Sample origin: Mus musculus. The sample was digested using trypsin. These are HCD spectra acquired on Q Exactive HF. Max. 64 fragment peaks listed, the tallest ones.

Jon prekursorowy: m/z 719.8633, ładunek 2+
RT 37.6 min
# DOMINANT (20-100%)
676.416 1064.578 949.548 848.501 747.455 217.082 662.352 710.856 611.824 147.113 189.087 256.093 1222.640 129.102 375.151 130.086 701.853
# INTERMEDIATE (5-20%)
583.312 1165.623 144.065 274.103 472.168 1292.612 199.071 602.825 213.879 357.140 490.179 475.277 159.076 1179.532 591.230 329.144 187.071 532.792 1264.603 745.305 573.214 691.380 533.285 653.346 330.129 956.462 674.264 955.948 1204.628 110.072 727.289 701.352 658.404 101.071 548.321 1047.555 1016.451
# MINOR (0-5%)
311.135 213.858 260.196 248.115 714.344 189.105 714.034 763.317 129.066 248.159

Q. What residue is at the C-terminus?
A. Lysine (K).

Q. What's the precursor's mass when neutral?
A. Neutral mass: 1437.712 Da; formula: (m/z − 1.00728) × 2.

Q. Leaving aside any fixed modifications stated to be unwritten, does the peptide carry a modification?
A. No modifications to list.

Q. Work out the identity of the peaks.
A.
y1-H2O: 129.102
y1-NH3: 130.086
y1: 147.113
internal TG: 159.076
a2: 189.087
b2-H2O: 199.071
b2: 217.082
b3-H2O: 256.093
y2: 260.196
b3: 274.103
b4-H2O: 357.140
b4: 375.151
b5-H2O: 472.168
y8 2+: 475.277
b5: 490.179
y9 2+: 532.792
b6-H2O: 573.214
y10 2+: 583.312
b6: 591.230
y11-H2O 2+: 602.825
y11 2+: 611.824
y12-H2O 2+: 653.346
y12 2+: 662.352
b7-H2O: 674.264
y5: 676.416
p-H2O 2+: 710.856
b8-H2O: 745.305
y6: 747.455
b8: 763.317
y7: 848.501
y8: 949.548
y9-NH3: 1047.555
y9: 1064.578
y10: 1165.623
b11: 1179.532
y11-H2O: 1204.628
y11: 1222.640
b12: 1292.612

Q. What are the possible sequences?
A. DTGTDTTAPRYLK [secure]

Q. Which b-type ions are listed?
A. b2, b3, b4, b5, b6, b8, b11 and b12.

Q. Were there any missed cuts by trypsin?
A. It contains 1, located after R10.

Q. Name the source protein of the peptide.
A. Microtubule-associated protein 6 (Map6, Q7TSJ2), residues 773 to 785.

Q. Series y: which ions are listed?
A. y1, y2, y5, y6, y7, y8, y9, y10, y11 and y12.